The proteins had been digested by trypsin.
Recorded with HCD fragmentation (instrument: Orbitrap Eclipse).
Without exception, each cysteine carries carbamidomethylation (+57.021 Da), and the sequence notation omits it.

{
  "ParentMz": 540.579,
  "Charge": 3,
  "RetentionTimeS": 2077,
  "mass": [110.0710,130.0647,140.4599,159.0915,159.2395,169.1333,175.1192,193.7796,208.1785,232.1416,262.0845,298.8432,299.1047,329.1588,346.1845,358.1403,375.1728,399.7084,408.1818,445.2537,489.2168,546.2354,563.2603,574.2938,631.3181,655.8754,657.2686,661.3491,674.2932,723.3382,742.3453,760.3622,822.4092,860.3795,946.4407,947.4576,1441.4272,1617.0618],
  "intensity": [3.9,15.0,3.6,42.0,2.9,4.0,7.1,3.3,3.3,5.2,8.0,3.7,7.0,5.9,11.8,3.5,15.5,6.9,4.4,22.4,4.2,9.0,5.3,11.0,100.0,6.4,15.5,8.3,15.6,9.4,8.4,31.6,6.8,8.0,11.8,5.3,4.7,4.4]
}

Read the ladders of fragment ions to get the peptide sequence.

Converting the precursor at m/z 540.579 (3+) to neutral mass gives 1618.715 Da.

Here is the y series, read from the C-terminus and starting from water plus a proton (19.018):
y1 175.1192: +156.1014 = R
y2 232.1416: +57.0224 = G
y3 346.1845: +114.0429 = N
y4 445.2537: +99.0692 = V
y5 574.2938: +129.0401 = E
y6 631.3181: +57.0243 = G
y7 760.3622: +129.0441 = E
y8 946.4407: +186.0785 = W
MH+ minus the last y ion: 673.28 = a stretch of undetermined residues

b ions read from the N-terminal end; the starting point is a proton (1.007):
b2 262.0845: +261.0772 = a gap that fits C(+57.02) + T, or M(+15.99) + N (order open)
b3 375.1728: +113.0883 = L/I
b4 489.2168: +114.0440 = N
b5 546.2354: +57.0186 = G
b6 674.2932: +128.0578 = Q
b7 860.3795: +186.0863 = W

From these steps alone: <gap 261.0772>LNGQWEGEVNGR. L stands for leucine or isoleucine, which have the same mass.

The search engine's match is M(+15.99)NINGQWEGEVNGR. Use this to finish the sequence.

M(+15.99)N accounts for the 261.0772 gap (calc. 261.078).
Calculated mass 1618.716 Da; observed 1618.715 Da.

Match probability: 0.99
Fragment assignments:
175.1192: y1
232.1416: y2
346.1845: y3
445.2537: y4
574.2938: y5
631.3181: y6
760.3622: y7
946.4407: y8
262.0845: b2
375.1728: b3
489.2168: b4
546.2354: b5
674.2932: b6
860.3795: b7
329.1588: y3-NH3
742.3453: y7-H2O
358.1403: b3-NH3
657.2686: b6-NH3
159.0915: imm(W)